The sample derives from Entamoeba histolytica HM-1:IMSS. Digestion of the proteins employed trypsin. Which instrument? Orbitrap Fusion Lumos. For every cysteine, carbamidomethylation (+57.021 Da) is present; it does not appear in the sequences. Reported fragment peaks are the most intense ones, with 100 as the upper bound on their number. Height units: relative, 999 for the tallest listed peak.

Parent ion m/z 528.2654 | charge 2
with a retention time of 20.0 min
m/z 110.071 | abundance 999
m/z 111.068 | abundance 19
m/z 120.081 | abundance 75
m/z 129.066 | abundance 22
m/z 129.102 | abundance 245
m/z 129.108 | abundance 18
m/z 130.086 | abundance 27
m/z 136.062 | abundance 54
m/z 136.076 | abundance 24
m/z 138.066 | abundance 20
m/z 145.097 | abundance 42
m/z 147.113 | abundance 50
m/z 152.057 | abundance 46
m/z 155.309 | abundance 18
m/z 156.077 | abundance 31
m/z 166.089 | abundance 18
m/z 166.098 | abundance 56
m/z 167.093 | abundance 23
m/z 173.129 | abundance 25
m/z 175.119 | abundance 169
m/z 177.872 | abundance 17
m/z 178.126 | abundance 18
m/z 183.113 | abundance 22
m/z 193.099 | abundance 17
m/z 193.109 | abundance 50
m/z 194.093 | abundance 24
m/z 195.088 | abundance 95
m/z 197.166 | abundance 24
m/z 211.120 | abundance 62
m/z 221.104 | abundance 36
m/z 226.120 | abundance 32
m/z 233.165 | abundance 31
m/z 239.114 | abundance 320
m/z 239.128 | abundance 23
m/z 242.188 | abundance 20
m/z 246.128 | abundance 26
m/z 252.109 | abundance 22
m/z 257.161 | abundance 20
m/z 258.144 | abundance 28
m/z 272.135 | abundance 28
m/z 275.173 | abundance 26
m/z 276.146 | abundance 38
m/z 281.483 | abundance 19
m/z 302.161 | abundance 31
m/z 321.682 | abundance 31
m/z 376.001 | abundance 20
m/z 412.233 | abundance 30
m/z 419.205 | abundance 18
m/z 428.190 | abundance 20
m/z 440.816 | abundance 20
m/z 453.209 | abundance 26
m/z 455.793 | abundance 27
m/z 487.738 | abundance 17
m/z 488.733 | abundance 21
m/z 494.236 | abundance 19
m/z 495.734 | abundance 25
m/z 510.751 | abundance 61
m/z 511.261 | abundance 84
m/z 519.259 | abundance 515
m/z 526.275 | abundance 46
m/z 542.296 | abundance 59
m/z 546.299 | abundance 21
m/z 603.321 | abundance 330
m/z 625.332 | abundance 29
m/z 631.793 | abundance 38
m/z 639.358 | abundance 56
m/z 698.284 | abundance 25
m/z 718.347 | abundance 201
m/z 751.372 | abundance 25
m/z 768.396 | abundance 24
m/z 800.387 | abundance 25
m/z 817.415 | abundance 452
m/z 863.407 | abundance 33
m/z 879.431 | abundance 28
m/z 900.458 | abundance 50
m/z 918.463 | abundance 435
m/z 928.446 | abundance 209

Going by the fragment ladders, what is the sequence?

The precursor has m/z 528.2654 and charge 2+, which gives a neutral mass of 1054.516 Da.

We read the y series from the C-terminus, starting from water plus a proton (19.018):
y1 175.119: +156.101 = R
y(n) 546.299: +371.180 = an unread stretch
y(n) 603.321: +57.022 = G
y(n) 718.347: +115.026 = D
y(n) 817.415: +99.068 = V
y(n) 918.463: +101.048 = T
MH+ exceeds the last y ion by 137.06, corresponding to H

Take a proton (1.007) as the start and read the b series from the N-terminus:
b2 239.114: +238.107 = tentatively H + T, order unknown
b4 453.209: +214.095 = tentatively D + V, order unknown

Sequence with mass gaps: HTVDG(371.180 Da)R.

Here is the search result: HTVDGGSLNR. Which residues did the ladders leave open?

GSLN weighs 371.180, for the gap of 371.180.
Its calculated mass is 1054.516 Da, and the precursor gives 1054.516.

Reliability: almost certain
Peak annotations:
- y1 +R, 175.12
- y5, 546.30
- y6 +G, 603.32
- y6++, 302.16
- y7 +D, 718.35
- y8 +V, 817.42
- y9 +T, 918.46
- b2 +HT, 239.11
- b4 +VD, 453.21
- y2-NH3, 272.14
- y8-NH3, 800.39
- y9-H2O, 900.46
- b2-H2O, 221.10
- b9-H2O, 863.41
- a2, 211.12
- parent-H2O++, 519.26
- int GSL, 258.14
- imm(H), 110.07
Probably co-isolated: KIQDGM(ox)QEINHQK, 3+, precursor 528.93. Ions: y1 147.11, b2 242.19, y2 275.17, y3 412.23, y4 526.28, b5 542.30, y5 639.36, y6 768.40